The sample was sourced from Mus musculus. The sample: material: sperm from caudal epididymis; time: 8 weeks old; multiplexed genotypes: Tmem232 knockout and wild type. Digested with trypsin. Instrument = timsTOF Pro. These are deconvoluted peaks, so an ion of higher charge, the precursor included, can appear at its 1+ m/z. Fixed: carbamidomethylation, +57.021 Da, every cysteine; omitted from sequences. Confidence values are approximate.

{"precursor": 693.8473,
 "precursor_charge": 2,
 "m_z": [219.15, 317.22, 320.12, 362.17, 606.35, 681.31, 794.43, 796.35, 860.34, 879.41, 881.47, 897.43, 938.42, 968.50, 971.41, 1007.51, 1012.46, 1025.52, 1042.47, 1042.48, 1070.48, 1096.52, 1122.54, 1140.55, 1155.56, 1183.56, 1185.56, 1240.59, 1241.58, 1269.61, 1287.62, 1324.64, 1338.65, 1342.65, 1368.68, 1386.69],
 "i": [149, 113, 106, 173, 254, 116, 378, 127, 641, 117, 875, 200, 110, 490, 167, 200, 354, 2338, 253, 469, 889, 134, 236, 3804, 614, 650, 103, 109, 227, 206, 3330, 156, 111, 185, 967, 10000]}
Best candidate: unidentified
Observed mass: 1385.680 Da